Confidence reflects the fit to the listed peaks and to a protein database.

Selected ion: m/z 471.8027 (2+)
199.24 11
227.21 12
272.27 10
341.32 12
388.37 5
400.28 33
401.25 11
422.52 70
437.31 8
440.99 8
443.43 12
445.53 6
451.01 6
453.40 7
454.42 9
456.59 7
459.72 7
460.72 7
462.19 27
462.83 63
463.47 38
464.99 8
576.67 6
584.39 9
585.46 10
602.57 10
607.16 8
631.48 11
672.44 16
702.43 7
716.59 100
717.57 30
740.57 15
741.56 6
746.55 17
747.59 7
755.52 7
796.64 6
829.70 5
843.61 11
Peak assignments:
388.37 y(3) +IQK
602.57 y(5) +TI
716.59 y(6) +N
829.70 y(7) +I
227.21 b(2) +II
341.32 b(3) +N
796.64 b(7)
584.39 y(5)-18
585.46 y(5)-17
199.24 a(2)
462.83 precursor-18^2
717.57 y(6) M+1
Candidate: IINTIIQK (0.95)
Elemental formula: C43H79N11O12; Precursor mass error: -0.1 ppm; Intensity explained: 42%; Cleavages seen: 5 of 7; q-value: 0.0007

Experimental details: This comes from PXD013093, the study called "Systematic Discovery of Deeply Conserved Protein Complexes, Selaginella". The sample was taken from Selaginella moellendorffii. Proteolysis: trypsin. The instrument was Orbitrap Fusion Lumos. The fragment scans are low resolution (about ±0.5 m/z).